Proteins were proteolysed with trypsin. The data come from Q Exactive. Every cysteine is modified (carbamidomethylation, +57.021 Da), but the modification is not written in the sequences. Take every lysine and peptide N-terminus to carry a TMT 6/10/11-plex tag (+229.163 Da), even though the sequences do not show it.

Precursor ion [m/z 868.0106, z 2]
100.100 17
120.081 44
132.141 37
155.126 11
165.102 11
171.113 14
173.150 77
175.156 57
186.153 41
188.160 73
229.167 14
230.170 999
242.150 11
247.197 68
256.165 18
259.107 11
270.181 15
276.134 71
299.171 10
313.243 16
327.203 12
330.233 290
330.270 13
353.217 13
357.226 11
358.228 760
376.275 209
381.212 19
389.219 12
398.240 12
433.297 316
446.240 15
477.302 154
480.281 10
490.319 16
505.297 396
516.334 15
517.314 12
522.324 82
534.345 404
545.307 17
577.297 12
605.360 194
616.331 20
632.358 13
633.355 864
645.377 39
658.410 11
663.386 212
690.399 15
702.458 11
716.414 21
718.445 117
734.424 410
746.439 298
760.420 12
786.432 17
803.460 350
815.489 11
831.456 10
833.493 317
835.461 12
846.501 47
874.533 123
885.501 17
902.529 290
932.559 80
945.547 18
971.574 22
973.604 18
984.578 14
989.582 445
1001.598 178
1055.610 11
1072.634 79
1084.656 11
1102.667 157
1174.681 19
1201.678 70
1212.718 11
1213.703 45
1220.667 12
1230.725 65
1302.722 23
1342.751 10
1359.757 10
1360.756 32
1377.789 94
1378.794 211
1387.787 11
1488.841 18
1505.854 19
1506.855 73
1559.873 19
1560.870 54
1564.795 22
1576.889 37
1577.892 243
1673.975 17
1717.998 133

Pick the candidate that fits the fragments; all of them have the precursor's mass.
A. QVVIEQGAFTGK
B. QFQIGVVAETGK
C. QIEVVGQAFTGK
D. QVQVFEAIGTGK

Option B, QFQIGVVAETGK. b and y ions with a match: 8 for A, 22 for B, 8 for C and 8 for D.

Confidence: 99%
Fragment matches: 120.081 is imm(F); 171.113 is internal-IG; 230.170 is whole tag; 242.150 is internal-QI; 256.165 is internal-GVV; 270.181 is internal-IGV; 276.134 is internal-FQ; 299.171 is internal-QIG; 327.203 is internal-GVVA; 330.233 is a1; 358.228 is b1; 376.275 is y1; 389.219 is internal-FQI; 398.240 is internal-QIGV; 433.297 is y2; 446.240 is internal-FQIG; 477.302 is a2; 505.297 is b2; 516.334 is y3-H2O; 517.314 is y3-NH3; 534.345 is y3; 605.360 is a3; 616.331 is b3-NH3; 633.355 is b3; 645.377 is y4-H2O; 663.386 is y4; 716.414 is y5-H2O; 718.445 is a4; 734.424 is y5; 746.439 is b4; 786.432 is b5-NH3; 803.460 is b5; 815.489 is y6-H2O; 833.493 is y6; 874.533 is a6; 885.501 is b6-NH3; 902.529 is b6; 932.559 is y7; 971.574 is y8-H2O; 973.604 is a7; 984.578 is b7-NH3; 989.582 is y8; 1001.598 is b7; 1055.610 is b8-NH3; 1072.634 is b8; 1084.656 is y9-H2O; 1102.667 is y9; 1201.678 is b9; 1212.718 is y10-H2O; 1213.703 is y10-NH3; 1230.725 is y10; 1302.722 is b10; 1359.757 is b11; 1360.756 is y11-NH3; 1377.789 is y11